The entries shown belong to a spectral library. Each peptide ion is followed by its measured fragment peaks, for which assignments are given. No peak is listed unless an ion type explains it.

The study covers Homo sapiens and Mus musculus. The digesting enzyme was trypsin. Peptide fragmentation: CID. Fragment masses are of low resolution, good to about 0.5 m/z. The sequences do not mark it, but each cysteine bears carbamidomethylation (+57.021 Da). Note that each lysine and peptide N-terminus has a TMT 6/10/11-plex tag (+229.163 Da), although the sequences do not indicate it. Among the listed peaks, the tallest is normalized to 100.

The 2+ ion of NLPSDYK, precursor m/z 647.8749
316.20 6 a1+
344.12 35 b1+
376.13 11 y1+
377.18 3 y1+ iso1
429.14 19 a2+
457.11 41 b2+
458.20 9 b2+ iso1
539.22 100 y2+
540.28 16 y2+ iso1
637.19 3 y3-NH3+
639.07 60 precursor-H2O++
756.30 77 b5+
757.32 19 b5+ iso1
838.40 79 y5+
839.50 14 y5+ iso1
919.43 5 b6+
951.61 12 y6+
Reliability: 0.98

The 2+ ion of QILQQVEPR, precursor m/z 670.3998
255.09 9 y2-NH3+
272.05 66 y2+
330.23 8 a1+
358.12 26 b1+
359.12 5 b1+ iso1
471.34 16 b2+
584.44 15 b3+
661.39 60 precursor-H2O++
756.30 6 y6+
840.30 10 b5+
869.44 18 y7+
870.31 8 y7+ iso1
939.50 13 b6+
982.46 18 y8+
983.39 7 y8+ iso1
1068.47 100 b7+
1069.50 40 b7+ iso1
Reliability: 0.99

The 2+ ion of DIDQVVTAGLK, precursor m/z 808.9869
345.11 19 b1+
376.26 33 y1+
489.17 16 y2+
546.41 60 y3+
573.19 100 b3+
574.09 32 b3+ iso1
617.42 17 y4+
701.19 20 b4+
718.42 55 y5+
719.45 16 y5+ iso1
782.29 47 b5-H2O+
800.03 68 precursor-H2O++
817.35 36 y6+
899.38 24 b6+
916.60 19 y7+
1044.50 63 y8+
1045.69 26 y8+ iso1
1071.42 28 b8+
1128.56 16 b9+
Reliability: 0.99

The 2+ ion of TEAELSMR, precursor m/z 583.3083
175.21 12 y1+
303.19 4 a1+
306.21 5 y2+
331.19 12 b1+
376.08 18 y3-NH3+
432.23 7 a2+
442.08 4 b2-H2O+
460.39 36 b2+
488.06 5 y4-H2O+
506.10 83 y4+
507.24 14 y4+ iso1
531.18 15 b3+
574.28 100 precursor-H2O++
635.15 6 y5+
660.22 92 b4+
661.38 14 b4+ iso1
706.36 47 y6+
745.29 7 a5+
773.26 33 b5+
774.24 10 b5+ iso1
835.26 25 y7+
842.40 18 b6-H2O+
860.30 40 b6+
861.23 11 b6+ iso1
973.32 19 b7-H2O+
991.37 9 b7+
992.32 5 b7+ iso1
Reliability: 0.99

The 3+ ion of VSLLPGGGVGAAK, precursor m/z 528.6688
376.16 33 y1+
377.19 5 y1+ iso1
447.22 22 y2+
448.31 8 y2+ iso1
455.69 3 b8++
472.05 8 y9++
500.19 2 y3-H2O+
505.49 82 b9++
511.12 9 b3-H2O+
512.19 3 b3-H2O+ iso1
518.18 12 y3+
522.68 15 precursor-H2O+++
533.96 12 b10++
569.60 87 b11++
575.22 38 y4+
576.29 13 y4+ iso1
605.13 100 b12++
642.44 14 b4+
643.44 2 b4+ iso1
910.49 6 b8+
911.44 4 b8+ iso1
Reliability: 0.99